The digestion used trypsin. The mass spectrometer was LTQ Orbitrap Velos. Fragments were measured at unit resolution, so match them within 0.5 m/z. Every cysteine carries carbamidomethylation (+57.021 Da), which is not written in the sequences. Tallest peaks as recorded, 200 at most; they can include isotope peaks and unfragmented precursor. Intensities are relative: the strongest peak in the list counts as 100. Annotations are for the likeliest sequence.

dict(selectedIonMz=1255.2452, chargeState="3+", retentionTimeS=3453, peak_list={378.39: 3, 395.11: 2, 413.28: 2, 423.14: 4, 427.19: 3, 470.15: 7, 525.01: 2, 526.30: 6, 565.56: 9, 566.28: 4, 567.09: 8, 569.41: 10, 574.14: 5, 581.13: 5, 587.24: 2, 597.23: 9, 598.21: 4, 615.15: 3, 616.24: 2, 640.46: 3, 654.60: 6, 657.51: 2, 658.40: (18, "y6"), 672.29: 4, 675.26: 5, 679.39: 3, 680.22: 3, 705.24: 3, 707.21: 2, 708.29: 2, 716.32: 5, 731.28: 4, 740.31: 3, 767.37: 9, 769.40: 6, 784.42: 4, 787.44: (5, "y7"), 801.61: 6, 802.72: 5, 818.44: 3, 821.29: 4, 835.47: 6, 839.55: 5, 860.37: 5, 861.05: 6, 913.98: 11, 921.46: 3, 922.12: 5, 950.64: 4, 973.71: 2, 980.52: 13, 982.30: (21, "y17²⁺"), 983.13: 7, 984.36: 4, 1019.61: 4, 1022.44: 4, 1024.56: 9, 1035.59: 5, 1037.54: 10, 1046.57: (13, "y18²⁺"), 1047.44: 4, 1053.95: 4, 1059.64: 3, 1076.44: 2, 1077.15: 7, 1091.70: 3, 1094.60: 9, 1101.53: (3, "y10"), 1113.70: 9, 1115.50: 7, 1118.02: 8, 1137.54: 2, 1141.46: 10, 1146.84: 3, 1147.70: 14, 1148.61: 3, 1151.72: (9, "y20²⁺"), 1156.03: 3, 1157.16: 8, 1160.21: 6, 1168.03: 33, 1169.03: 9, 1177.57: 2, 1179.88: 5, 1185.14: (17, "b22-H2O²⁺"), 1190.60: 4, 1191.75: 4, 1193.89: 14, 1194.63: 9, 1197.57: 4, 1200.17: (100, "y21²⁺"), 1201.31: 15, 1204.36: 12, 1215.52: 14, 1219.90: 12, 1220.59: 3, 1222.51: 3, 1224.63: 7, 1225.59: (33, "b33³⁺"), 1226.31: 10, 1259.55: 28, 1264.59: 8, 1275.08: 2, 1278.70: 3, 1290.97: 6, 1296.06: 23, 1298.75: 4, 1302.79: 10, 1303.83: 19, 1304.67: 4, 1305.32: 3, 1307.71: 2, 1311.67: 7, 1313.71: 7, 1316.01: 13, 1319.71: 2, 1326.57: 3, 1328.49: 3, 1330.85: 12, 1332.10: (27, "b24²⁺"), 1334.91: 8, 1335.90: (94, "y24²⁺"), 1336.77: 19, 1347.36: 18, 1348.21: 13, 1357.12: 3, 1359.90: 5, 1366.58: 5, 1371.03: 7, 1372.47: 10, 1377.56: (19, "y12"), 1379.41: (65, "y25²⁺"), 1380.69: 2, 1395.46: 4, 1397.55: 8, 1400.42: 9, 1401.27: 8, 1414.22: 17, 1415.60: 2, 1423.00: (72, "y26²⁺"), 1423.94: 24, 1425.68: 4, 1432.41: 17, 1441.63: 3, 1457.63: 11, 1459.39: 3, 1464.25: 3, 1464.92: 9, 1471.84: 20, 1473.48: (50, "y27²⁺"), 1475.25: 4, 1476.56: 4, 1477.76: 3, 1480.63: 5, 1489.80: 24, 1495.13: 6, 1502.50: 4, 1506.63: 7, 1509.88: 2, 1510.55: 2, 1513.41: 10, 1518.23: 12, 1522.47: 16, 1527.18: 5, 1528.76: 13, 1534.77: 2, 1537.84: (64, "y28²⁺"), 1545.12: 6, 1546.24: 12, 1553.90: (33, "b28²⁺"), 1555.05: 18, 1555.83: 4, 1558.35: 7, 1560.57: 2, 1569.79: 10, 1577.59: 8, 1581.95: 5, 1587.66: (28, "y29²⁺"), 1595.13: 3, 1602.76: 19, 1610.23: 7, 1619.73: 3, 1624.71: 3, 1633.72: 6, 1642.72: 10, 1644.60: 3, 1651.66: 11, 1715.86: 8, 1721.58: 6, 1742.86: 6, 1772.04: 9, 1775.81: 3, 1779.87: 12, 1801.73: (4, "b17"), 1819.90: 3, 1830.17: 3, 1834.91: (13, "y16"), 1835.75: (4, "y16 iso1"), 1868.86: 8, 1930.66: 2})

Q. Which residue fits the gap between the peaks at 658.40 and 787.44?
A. The residue mass of glutamate (E) is 129.04, which matches the gap of 129.04.

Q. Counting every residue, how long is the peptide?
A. Number of residues: 34.

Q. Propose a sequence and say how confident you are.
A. GFEEQVETSSPSSPPIEKNPM[Oxidation]VEM[Oxidation]NSIEPDKEVA
Probability: 99%

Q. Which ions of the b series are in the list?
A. b17, b24, b28 and b33.

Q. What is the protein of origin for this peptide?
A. Solute carrier family 2, facilitated glucose transporter member 3 (SLC2A3, P28568), residues 463 to 496; the same sequence is also encoded elsewhere (other genes: 1).